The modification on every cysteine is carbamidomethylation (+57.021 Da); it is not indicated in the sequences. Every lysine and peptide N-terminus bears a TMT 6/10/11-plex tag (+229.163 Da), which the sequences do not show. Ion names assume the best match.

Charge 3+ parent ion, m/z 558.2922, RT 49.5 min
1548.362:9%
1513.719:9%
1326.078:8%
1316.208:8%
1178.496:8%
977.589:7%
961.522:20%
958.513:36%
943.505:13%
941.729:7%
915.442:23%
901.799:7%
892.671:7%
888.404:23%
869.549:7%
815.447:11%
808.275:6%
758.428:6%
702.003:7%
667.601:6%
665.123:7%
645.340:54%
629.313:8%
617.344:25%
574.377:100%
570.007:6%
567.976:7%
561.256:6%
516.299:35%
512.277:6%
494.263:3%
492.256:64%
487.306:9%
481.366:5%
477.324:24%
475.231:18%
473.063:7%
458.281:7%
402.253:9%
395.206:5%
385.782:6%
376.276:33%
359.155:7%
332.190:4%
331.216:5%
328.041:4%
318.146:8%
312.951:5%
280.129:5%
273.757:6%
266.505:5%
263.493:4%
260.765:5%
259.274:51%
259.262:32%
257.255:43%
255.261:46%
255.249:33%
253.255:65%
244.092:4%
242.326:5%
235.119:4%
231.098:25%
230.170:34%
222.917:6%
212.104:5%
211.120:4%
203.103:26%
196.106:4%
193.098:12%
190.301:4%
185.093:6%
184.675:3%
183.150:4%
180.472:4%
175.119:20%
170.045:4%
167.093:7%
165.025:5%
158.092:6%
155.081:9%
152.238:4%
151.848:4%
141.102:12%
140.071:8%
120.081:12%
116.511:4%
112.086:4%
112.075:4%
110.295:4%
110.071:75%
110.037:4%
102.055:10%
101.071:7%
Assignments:
| m/z | ion |
|---|---|
| 175.119 | y1 +R |
| 395.206 | y3 +GY |
| 492.256 | y4 +P |
| 629.313 | y5 +H |
| 915.442 | y8 +GQT |
| 331.216 | b1 +T |
| 402.253 | b2 +A |
| 516.299 | b3 +N |
| 645.340 | b4 +E |
| 758.428 | b5 +I |
| 815.447 | b6 +G |
| 943.505 | b7 +Q |
| 158.092 | y1-NH3 |
| 475.231 | y4-NH3 |
| 617.344 | a4 |
| 318.146 | int PGY |
| 101.071 | imm. Q |
| 102.055 | imm. E |
| 110.071 | imm. H |
| 112.086 | imm. R-NH3 |
| 230.170 | tag ion |
Best candidate: TANEIGQTHPGYR
Probability correct: 0.99
Other contenders: none close
Formula: C69[13C]4H114N21[15N]O23
Monoisotopic mass: 1671.8532 Da
Mass error: +1.0 ppm
Backbone bonds with an ion: 11 of 12
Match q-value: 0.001
Precursor neutral mass: 1671.855 Da

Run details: Organism: Mytilus galloprovincialis. Recorded for this sample: run type: fraction series; material: hemocytes; tmt mix: 5 control and 5 Vibrio splendidus infected pools; fraction: high pH fraction 3. Protease: trypsin. The experiment used LTQ Orbitrap Elite as its mass spectrometer.